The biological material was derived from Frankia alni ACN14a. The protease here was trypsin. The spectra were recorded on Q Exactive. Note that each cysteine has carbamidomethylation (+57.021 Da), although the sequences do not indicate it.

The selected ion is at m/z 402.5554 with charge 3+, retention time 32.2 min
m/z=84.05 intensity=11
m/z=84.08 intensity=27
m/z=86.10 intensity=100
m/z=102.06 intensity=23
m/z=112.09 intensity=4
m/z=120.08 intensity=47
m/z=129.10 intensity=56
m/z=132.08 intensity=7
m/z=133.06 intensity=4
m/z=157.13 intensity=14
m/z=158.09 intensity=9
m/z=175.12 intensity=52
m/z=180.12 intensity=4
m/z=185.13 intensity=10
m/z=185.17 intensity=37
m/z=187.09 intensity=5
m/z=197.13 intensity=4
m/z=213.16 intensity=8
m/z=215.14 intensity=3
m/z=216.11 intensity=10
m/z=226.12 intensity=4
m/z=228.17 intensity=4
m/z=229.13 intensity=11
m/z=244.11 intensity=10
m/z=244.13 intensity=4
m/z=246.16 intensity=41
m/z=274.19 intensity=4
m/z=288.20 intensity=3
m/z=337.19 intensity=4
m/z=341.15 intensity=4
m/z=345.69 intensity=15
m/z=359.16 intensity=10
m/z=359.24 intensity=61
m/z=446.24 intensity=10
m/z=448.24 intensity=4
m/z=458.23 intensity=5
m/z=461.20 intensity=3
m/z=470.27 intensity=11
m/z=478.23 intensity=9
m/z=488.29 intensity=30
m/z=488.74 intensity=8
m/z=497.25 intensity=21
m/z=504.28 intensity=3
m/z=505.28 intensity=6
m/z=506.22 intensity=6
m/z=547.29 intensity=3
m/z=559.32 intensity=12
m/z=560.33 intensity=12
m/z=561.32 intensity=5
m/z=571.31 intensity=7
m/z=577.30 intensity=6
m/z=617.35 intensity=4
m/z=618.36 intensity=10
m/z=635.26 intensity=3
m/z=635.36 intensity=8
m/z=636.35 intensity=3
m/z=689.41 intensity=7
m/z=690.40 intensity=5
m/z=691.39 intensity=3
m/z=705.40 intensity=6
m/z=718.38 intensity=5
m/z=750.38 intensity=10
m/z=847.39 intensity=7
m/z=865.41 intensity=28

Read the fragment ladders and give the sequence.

The precursor at m/z 402.5554 with charge 3+ has a neutral mass of 1204.644 Da.

y series | from C-terminus | start H2O + H+ (19.018):
y1 175.12: +156.10 = R
y2 246.16: +71.04 = A
y3 359.24: +113.08 = L/I
y4 488.29: +129.05 = E
y6 750.38: +262.09 = a gap that could be D + F, or M + M
y7 865.41: +115.03 = D
From the final y ion to the whole peptide (MH+): 340.24 = an open gap

From the N-terminus, the b series, with one proton (1.007) as its origin:
b2 213.16: +212.15 = a gap that could be L/I + V
b? 571.31: +358.15 = an open gap
b? 718.38: +147.07 = F

Joining the ladders at b 213.16 and y 865.41: 128.09 = K
Joining the ladders at b 571.31 and y 750.38: 115.03 = D

From these steps alone: [212.15]KDDFELAR. Read L as L or I.

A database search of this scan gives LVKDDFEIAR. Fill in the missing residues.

212.15 = LV (calculated 212.152)
Total: 1204.645 Da calculated, 1204.644 Da from the precursor.

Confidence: 0.99
Labelled peaks:
175.12	y1 +R
246.16	y2 +A
359.24	y3 +I
180.12	y3^2
488.29	y4 +E
750.38	y6 +DF
865.41	y7 +D
497.25	y8^2 +K
213.16	b2 +LV
571.31	b5 +KDD
718.38	b6 +F
158.09	y1-17
229.13	y2-17
470.27	y4-18
847.39	y7-18
488.74	y8-17^2
185.17	a2
157.13	internal IA-28
185.13	internal IA
228.17	internal VK
244.13	internal KD
458.23	internal VKDD
84.05	imm E-18
84.08	imm K-17
86.10	imm L/I
102.06	imm E
112.09	imm R-17
120.08	imm F